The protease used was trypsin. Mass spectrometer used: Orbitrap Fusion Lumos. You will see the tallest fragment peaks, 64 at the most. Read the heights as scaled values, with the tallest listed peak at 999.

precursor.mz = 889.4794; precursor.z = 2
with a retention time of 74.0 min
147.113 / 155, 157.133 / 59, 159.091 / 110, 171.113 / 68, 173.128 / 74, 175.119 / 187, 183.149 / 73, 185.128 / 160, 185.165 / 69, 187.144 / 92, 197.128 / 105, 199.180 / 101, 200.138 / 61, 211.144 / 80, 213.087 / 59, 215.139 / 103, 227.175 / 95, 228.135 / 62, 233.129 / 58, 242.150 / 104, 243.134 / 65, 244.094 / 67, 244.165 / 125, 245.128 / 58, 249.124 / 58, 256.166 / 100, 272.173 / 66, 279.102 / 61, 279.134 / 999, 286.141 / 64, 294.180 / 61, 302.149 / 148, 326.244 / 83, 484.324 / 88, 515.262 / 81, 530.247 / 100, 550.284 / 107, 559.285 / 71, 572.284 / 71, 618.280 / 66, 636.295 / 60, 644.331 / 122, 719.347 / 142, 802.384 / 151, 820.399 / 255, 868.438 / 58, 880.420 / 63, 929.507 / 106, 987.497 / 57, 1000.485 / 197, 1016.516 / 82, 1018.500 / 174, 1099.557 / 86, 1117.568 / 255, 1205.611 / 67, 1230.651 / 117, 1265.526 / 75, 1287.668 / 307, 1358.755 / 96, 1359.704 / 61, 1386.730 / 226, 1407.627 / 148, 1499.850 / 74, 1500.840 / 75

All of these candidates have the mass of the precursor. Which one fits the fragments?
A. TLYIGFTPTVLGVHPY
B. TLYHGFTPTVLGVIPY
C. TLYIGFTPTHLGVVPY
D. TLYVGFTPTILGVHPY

Answer: B
Matched b and y ions by option: 8 for A, 13 for B, 6 for C and 5 for D.

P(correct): 0.99
Fragment assignments: {"y2": 279.134, "b2": 215.139, "b4": 515.262, "b5": 572.284, "b6": 719.347, "b7": 820.399, "b9": 1018.500, "b10": 1117.568, "b10 2+": 559.285, "b11": 1230.651, "b12": 1287.668, "b12 2+": 644.331, "b13": 1386.730, "b2-H2O": 197.128, "b7-H2O": 802.384, "b9-H2O": 1000.485, "b10-H2O": 1099.557, "b10-H2O 2+": 550.284, "a2": 187.144, "a13": 1358.755, "internal LG": 171.113, "internal IP-CO": 183.149, "internal IP": 211.144, "internal FT": 249.124}